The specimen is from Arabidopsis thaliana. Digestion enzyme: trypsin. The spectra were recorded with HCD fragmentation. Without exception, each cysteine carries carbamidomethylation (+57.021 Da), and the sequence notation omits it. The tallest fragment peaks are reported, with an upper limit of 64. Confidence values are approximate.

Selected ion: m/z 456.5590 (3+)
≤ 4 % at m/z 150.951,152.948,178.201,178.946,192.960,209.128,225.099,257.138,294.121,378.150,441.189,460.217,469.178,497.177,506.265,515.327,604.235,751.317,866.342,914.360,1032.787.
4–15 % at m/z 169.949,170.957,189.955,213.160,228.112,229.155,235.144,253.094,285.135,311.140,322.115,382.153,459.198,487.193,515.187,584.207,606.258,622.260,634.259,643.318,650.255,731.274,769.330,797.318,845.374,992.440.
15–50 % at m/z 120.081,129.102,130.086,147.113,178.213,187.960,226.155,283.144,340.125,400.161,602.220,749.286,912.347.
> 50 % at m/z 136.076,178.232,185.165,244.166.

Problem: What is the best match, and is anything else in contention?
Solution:
- LVYFSDHFDPK | 0.99

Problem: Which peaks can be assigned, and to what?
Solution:
120.081 → imm F
129.102 → y1-H2O
130.086 → y1-NH3
136.076 → imm Y
147.113 → y1
185.165 → a2
213.160 → b2
225.099 → internal DH-CO
226.155 → y2-H2O
244.166 → y2
253.094 → internal DH
257.138 → internal HF-CO
283.144 → internal YF-CO
285.135 → internal HF
311.140 → internal YF
322.115 → internal SDH-H2O
340.125 → internal SDH
400.161 → internal DHF
487.193 → internal FSDH
506.265 → y4
515.187 → internal DHFD
643.318 → y5
845.374 → y7
992.440 → y8

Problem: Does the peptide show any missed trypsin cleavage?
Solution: No site was missed.

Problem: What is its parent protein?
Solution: Exocyst complex component SEC5A (SEC5A, Q8S3U9), residues 225 to 235 (not unique: other genes encoding it, 4).

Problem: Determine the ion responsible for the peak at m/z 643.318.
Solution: The m/z 643.318 peak is y5, meaning the last 5 residues (HFDPK), charge 1+.

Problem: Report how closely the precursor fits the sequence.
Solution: Using the theoretical m/z of 456.5592, one obtains an error of -0.4 ppm.